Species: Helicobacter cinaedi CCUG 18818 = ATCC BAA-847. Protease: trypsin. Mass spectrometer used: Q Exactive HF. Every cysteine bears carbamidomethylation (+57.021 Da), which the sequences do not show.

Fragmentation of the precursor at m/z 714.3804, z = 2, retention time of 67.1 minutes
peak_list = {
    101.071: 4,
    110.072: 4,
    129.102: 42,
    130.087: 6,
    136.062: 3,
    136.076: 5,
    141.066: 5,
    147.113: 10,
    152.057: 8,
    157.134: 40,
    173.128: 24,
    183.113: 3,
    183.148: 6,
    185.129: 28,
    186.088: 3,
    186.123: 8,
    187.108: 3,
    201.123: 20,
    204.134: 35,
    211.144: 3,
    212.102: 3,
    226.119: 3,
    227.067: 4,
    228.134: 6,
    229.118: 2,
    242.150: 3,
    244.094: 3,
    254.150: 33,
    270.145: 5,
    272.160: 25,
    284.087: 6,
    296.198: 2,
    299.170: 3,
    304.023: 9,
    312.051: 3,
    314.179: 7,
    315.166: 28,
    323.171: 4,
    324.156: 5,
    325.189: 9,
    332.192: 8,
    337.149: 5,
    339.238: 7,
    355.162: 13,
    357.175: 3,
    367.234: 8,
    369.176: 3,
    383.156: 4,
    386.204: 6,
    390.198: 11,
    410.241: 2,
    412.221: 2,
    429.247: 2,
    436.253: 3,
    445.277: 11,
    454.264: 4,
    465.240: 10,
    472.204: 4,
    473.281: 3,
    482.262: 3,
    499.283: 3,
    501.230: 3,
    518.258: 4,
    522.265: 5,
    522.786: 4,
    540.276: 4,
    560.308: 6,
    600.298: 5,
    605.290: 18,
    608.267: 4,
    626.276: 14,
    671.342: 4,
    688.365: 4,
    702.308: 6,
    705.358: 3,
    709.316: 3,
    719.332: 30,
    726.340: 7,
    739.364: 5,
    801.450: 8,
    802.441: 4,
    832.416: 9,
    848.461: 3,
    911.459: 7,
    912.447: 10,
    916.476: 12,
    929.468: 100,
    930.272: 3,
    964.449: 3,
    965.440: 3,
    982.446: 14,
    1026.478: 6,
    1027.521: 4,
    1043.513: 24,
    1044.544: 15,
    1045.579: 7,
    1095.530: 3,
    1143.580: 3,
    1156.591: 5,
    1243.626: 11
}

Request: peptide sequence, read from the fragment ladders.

The precursor sits at m/z 714.3804 with charge 2+, so the neutral mass is 1426.746 Da.

y series (read from the C-terminus; start 19.018, water plus a proton):
y1 147.113: +128.095 = K
y2 204.134: +57.021 = G
y ion 390.198: +186.064 = a mass that would fit W, or A + D, or E + G
y ion 518.258: +128.060 = Q
y ion 605.290: +87.032 = S
y ion 719.332: +114.042 = N
y ion 832.416: +113.084 = L/I
y ion 929.468: +97.052 = P
y ion 1043.513: +114.045 = N
y ion 1156.591: +113.078 = L/I
y ion 1243.626: +87.035 = S
Whole peptide (MH+) minus the last y ion: 184.13 = a mass that would fit A + L/I

b series, read from the N-terminus, beginning at a proton (1.007):
b2 185.129: +184.122 = a mass that would fit A + L/I
b3 272.160: +87.031 = S
b5 499.283: +227.123 = a mass that would fit A + R, or L/I + N, or Q + V

Combined: <gap 184.122>SLNPLNSQ<gap 186.064>GK. These steps give only the mass of each gap. L = Leu or Ile.

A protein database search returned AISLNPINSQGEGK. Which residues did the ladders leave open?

- AI: calculated 184.121, observed 184.122
- GE: calculated 186.064, observed 186.064
Calculated mass 1426.742 Da; observed 1426.746 Da.

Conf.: 99%
Peak assignments:
147.113,y1 +K
204.134,y2 +G
390.198,y4 +GE
518.258,y5 +Q
605.290,y6 +S
719.332,y7 +N
832.416,y8 +I
929.468,y9 +P
465.240,y9²⁺
1043.513,y10 +N
522.265,y10²⁺
1156.591,y11 +L
1243.626,y12 +S
185.129,b2 +AI
272.160,b3 +S
499.283,b5 +LN
129.102,y1-H2O
130.087,y1-NH3
186.123,y2-H2O
187.108,y2-NH3
315.166,y3-H2O
501.230,y5-NH3
702.308,y7-NH3
911.459,y9-H2O
912.447,y9-NH3
1026.478,y10-NH3
254.150,b3-H2O
367.234,b4-H2O
482.262,b5-NH3
157.134,a2
173.128,internal IS-CO
183.113,internal IS-H2O
183.148,internal PI-CO
186.088,internal QG
201.123,internal IS
211.144,internal PI
212.102,internal NP
228.134,internal LN
244.094,internal GEG
325.189,internal LNP
412.221,internal SLNP
540.276,internal PINSQ
101.071,imm. Q